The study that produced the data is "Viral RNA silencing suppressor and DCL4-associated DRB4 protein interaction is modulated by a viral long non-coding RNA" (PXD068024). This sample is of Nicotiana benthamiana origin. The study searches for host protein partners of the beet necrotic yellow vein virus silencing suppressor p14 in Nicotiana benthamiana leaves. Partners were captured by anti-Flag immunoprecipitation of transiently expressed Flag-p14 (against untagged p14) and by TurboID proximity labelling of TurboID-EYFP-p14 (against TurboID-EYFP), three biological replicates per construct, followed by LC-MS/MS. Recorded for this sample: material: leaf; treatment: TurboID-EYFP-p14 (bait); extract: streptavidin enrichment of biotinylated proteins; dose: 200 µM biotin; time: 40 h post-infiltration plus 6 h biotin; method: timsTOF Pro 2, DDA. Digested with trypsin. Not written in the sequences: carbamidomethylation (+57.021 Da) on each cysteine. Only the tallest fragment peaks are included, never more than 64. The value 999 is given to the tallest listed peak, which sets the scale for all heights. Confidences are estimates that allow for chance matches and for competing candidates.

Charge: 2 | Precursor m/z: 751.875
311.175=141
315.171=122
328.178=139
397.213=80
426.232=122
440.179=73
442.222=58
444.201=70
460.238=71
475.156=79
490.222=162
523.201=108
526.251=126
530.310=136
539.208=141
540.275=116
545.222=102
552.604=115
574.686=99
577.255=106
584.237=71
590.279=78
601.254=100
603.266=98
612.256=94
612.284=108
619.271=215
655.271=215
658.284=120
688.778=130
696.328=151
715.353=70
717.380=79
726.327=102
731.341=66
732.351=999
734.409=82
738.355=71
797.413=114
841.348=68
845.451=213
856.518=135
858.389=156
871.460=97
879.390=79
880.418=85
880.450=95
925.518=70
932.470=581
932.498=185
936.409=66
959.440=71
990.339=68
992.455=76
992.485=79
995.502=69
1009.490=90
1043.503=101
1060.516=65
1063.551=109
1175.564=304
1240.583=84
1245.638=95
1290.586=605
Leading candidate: IVDDQSILEDEAR
Conf.: 99%
Alternative assignments: none in contention
Modifications: none
Theoretical neutral mass: 1501.7260 Da
Backbone bonds with an ion: 8 of 12
Order not shown by the fragments: I1-V2, D10-R13
Explained peaks: y4 = 490.222, y5 = 619.271, y6 = 732.351, y7 = 845.451, y8 = 932.470, y9 = 1060.516, y10 = 1175.564, y11 = 1290.586, y5-H2O = 601.254, y9-NH3 = 1043.503, b9-H2O = 995.502